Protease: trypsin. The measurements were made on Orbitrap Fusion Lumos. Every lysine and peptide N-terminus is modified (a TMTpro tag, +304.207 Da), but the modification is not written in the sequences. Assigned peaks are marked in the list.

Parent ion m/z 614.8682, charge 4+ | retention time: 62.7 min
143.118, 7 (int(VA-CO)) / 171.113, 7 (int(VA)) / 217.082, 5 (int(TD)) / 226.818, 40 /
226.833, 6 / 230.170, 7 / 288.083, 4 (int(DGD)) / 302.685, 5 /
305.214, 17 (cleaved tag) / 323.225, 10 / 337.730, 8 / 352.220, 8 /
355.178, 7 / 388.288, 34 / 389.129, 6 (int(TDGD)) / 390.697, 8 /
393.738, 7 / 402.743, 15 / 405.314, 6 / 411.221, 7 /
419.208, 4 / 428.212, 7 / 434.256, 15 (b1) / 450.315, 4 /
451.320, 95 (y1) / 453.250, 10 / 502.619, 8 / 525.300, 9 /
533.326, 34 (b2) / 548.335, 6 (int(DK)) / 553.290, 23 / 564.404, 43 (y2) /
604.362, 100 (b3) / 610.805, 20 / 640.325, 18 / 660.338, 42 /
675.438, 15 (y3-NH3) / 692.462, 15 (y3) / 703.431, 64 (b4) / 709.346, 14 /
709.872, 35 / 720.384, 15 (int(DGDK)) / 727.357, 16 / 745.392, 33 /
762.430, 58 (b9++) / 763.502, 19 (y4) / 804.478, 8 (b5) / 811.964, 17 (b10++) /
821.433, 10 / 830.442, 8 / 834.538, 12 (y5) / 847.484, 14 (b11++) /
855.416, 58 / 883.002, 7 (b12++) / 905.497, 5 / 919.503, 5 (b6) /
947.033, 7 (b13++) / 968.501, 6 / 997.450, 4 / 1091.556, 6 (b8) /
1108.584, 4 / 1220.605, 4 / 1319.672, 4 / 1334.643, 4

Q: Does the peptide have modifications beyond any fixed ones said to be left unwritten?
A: No, nothing to report.

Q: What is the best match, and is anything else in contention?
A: EVAVTDGDKVAAQIK
Conf.: 99%

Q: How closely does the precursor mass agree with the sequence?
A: The calculated m/z equals 614.8690; accordingly, the error equals -1.3 ppm.

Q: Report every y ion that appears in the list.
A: y1, y2, y3, y4 and y5.

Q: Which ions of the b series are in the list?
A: b1, b2, b3, b4, b5, b6, b8, b9, b10, b11, b12 and b13.

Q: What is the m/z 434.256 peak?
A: The m/z 434.256 peak is b1, meaning the first residue (E), charge 1+.